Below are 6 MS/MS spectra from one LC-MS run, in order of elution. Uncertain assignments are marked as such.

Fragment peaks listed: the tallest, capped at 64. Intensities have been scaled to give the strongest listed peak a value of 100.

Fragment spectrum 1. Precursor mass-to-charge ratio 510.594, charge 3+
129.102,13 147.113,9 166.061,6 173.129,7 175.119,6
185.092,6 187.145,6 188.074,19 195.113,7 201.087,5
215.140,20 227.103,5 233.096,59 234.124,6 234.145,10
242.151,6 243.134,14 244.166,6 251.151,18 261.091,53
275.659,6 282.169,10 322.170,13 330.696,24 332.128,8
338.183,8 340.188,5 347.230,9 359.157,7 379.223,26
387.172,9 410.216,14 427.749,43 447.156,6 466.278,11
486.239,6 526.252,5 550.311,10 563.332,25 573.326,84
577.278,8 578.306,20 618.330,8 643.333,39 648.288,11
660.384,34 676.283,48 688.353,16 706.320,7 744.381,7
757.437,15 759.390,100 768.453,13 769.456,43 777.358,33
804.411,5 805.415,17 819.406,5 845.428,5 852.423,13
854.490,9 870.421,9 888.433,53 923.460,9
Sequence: RSPS[Phospho]PAPPPPPPPR (0.65); else RS[Phospho]PSPAPPPPPPPR (0.30)
What each peak is under the best match: [(175.119, "y1"), (282.169, "y5^2"), (330.696, "y6^2"), (338.183, "b7-H3PO4^2"), (379.223, "y7^2"), (387.172, "b7^2"), (410.216, "b4-H3PO4"), (427.749, "y8^2"), (466.278, "y4"), (563.332, "y5"), (578.306, "b6-H3PO4"), (648.288, "a6"), (660.384, "y6"), (676.283, "b6"), (757.437, "y7"), (854.490, "y8")]

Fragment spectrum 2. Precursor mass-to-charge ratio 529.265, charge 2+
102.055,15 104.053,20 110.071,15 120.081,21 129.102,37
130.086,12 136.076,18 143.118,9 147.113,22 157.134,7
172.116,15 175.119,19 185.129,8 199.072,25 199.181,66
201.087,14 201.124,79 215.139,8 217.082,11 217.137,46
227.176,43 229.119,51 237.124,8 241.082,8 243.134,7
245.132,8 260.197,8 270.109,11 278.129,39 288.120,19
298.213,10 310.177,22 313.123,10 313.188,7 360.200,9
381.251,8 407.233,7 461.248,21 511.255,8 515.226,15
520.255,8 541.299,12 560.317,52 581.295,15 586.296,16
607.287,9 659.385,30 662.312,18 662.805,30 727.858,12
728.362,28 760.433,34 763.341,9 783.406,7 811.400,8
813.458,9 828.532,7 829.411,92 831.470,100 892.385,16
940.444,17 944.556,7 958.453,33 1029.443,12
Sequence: VETFS[Formyl]GVYK (0.85); else other (0.15)
Source protein: 40S ribosomal protein S7 (Rps7, A0A3L7HDQ3); Organism: Cricetulus griseus
What each peak is: [(102.055, "Imm-E"), (120.081, "Imm-F"), (129.102, "y1-H2O"), (130.086, "y1-NH3"), (136.076, "Imm-Y"), (147.113, "y1"), (201.124, "a2"), (229.119, "b2"), (310.177, "y2"), (520.255, "p-H2O^2"), (581.295, "y5"), (728.362, "y6"), (811.400, "y7-H2O"), (829.411, "y7"), (940.444, "y8-H2O"), (958.453, "y8")]

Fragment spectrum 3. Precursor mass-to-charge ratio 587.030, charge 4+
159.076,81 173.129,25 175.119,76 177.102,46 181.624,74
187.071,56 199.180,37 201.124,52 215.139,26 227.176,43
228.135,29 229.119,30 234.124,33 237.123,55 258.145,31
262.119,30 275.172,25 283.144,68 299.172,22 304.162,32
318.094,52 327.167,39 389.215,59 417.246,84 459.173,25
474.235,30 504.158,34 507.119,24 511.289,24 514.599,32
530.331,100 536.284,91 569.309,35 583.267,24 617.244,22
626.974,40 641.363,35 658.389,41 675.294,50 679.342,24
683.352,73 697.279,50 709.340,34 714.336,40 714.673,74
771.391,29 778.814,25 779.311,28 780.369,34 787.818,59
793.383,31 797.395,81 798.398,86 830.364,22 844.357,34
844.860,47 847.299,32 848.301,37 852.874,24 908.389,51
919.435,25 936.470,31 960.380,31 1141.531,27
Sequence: GFFDPNTHENLTYLQLLER, carrying a calcium ion in place of two protons (+37.947 Da) at an undetermined site (0.40); else other (0.60)
What each peak is: [(175.119, "y1"), (177.102, "a2"), (304.162, "y2"), (417.246, "y3"), (530.331, "y4"), (641.363, "y5-NH3"), (658.389, "y5"), (697.279, "b12-H2O^2"), (714.336, "y17^3"), (714.673, "y17^3 13C"), (778.814, "b13-H2O^2"), (779.311, "b13-H2O^2 13C"), (787.818, "b13^2"), (844.357, "b14^2"), (844.860, "b14^2 13C"), (908.389, "b15^2")]

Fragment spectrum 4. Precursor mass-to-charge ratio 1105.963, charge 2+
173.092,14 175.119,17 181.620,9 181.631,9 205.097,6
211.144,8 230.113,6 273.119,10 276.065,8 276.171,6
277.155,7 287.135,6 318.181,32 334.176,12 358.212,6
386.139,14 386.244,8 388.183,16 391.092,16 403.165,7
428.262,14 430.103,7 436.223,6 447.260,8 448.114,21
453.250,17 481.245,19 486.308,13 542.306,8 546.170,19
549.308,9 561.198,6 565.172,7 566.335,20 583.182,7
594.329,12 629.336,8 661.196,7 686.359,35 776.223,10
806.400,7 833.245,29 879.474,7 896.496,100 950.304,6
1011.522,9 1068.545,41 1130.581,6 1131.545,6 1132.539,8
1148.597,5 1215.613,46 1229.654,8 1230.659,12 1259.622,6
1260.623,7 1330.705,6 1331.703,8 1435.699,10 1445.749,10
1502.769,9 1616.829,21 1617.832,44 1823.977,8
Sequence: C[Pyro-carbamidomethyl]ELC[Carbamidomethyl]DDGYFGDPLGSNGPVR (0.70); else other (0.30)
What each peak is: [(175.119, "y1"), (205.097, "FG internal"), (211.144, "PL internal"), (276.065, "C[Carbamidomethyl]D internal"), (386.139, "b3"), (391.092, "C[Carbamidomethyl]DD internal"), (403.165, "ELC[Carbamidomethyl] internal"), (428.262, "y4"), (448.114, "C[Carbamidomethyl]DDG internal"), (542.306, "y5"), (546.170, "b4"), (629.336, "y6"), (661.196, "b5"), (686.359, "y7"), (776.223, "b6"), (833.245, "b7"), (879.474, "y9-NH3"), (896.496, "y9"), (1011.522, "y10"), (1068.545, "y11"), (1215.613, "y12"), (1435.699, "y14")]

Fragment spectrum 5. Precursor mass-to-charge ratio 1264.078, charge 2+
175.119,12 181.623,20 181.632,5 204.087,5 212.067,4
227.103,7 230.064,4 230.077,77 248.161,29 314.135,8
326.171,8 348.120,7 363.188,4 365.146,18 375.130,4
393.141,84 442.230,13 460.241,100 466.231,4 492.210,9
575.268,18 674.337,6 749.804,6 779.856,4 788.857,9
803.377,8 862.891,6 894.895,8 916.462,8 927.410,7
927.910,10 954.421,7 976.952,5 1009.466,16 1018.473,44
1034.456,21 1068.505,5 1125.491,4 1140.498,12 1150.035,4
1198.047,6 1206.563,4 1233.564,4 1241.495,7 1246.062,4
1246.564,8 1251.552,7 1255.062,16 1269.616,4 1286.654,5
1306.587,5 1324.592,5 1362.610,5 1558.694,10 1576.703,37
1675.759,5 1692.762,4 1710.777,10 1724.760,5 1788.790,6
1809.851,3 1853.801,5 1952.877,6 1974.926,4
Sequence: DNYVPEVSALDQEIIEVDPDTK, carrying a calcium ion in place of two protons (+37.947 Da) at an undetermined site (0.90)
What each peak is: [(212.067, "b2-H2O"), (227.103, "PE internal"), (230.077, "b2"), (248.161, "y2"), (314.135, "PDT internal"), (326.171, "VPE internal"), (363.188, "y3"), (365.146, "a3"), (375.130, "b3-H2O"), (393.141, "b3"), (442.230, "y4-H2O"), (460.241, "y4"), (492.210, "b4"), (575.268, "y5"), (674.337, "y6"), (803.377, "y7"), (916.462, "y8"), (1009.466, "y18-H2O^2"), (1018.473, "y18^2"), (1198.047, "y21-NH3^2"), (1206.563, "y21^2"), (1241.495, "b11"), (1255.062, "p-H2O^2"), (1269.616, "y11-NH3"), (1286.654, "y11"), (1692.762, "y15-H2O"), (1710.777, "y15"), (1724.760, "b15"), (1809.851, "y16"), (1853.801, "b16"), (1952.877, "b17")]

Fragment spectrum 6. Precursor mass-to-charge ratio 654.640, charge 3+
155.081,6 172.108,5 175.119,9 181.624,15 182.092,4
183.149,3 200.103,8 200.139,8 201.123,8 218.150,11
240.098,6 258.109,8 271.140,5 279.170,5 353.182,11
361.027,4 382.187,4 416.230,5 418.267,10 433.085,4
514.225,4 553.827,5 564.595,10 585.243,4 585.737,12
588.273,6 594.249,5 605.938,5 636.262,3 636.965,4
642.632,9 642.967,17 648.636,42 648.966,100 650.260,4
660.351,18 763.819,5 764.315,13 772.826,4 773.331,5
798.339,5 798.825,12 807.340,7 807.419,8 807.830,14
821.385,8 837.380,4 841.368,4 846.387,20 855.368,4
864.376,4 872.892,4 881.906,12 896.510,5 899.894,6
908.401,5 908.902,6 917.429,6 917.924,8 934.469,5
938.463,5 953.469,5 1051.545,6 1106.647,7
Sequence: QAAPC[Carbamidomethyl]VLFFDELDSIAK + a calcium ion in place of two protons (+37.947 Da) (site open) (0.30); else other (0.70)
What each peak is: [(172.108, "a2"), (182.092, "b2-H2O"), (200.103, "b2"), (200.139, "y2-H2O"), (201.123, "y2-NH3"), (218.150, "y2"), (271.140, "b3"), (418.267, "y4"), (564.595, "y14^3"), (588.273, "y15^3"), (648.636, "p-H2O^3"), (648.966, "p-NH3^3"), (837.380, "y14-H2O^2"), (846.387, "y14^2"), (872.892, "y15-H2O^2"), (881.906, "y15^2"), (917.429, "y16^2"), (917.924, "y16^2 13C")]

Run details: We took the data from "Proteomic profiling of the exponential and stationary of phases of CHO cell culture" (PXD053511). Sampled organism(s): Cricetulus griseus. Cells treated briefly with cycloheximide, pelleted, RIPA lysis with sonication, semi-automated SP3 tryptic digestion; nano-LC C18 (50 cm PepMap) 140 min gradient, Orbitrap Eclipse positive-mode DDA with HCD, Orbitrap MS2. The peptides come from proteins digested with trypsin. Spectra were acquired by HCD fragmentation; the instrument was Orbitrap Eclipse.